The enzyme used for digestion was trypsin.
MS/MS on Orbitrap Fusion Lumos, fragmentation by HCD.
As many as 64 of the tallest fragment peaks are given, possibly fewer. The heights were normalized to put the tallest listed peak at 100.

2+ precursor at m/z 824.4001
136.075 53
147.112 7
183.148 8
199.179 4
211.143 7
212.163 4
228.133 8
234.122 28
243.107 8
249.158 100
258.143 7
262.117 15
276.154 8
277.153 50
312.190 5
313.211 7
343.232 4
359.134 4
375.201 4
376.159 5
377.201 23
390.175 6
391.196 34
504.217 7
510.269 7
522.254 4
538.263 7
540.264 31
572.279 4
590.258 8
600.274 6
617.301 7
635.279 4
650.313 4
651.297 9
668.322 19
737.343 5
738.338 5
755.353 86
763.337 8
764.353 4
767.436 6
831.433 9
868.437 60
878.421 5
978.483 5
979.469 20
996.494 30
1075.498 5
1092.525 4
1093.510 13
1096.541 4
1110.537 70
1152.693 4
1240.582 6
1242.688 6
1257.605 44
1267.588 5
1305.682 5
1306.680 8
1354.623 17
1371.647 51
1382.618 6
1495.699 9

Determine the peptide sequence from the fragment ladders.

From precursor m/z 824.4001 and charge 2+, the neutral mass comes to 1646.786 Da.

The y series is read from the C-terminus and starts from water plus a proton (19.018):
y1 147.112: +128.094 = K
y2 276.154: +129.042 = E
y3 377.201: +101.047 = T
y4 540.264: +163.063 = Y
y5 668.322: +128.058 = Q
y6 755.353: +87.031 = S
y7 868.437: +113.084 = L/I
y8 996.494: +128.057 = Q
y9 1110.537: +114.043 = N
y10 1257.605: +147.068 = F
y11 1371.647: +114.042 = N
Last y -> MH+ (whole peptide): 276.15 = possibly L/I + Y (order not shown)

The b ladder begins at 1.007 (a proton) and is read from the N-terminus:
b2 277.153: +276.146 = possibly L/I + Y (order not shown)
b3 391.196: +114.043 = N
b4 538.263: +147.067 = F

Result: (276.146 Da)NFNQLSQYTEK, incomplete where a mass is shown. L is written for L/I.

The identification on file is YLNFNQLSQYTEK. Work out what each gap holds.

276.146 Da is YL, whose residues add up to 276.147.
The peptide's calculated mass is 1646.794 Da.

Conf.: almost certain, 99%
Annotated peaks:
y1 147.11
y2 276.15
y3 377.20
y4 540.26
y5 668.32
y6 755.35
y7 868.44
y8 996.49
y9 1110.54
y10 1257.61
y11 1371.65
b2 277.15
b3 391.20
b4 538.26
y2-H2O 258.14
y4-H2O 522.25
y5-H2O 650.31
y5-NH3 651.30
y6-H2O 737.34
y8-H2O 978.48
y8-NH3 979.47
y9-H2O 1092.53
y9-NH3 1093.51
y10-NH3 1240.58
b5-NH3 635.28
b6-NH3 763.34
a2 249.16
a4 510.27
LN internal 228.13
NF-CO internal 234.12
NQ internal 243.11
NF internal 262.12
LNF internal 375.20
NFN internal 376.16
FNQ internal 390.18
NFNQ internal 504.22
immonium Y 136.08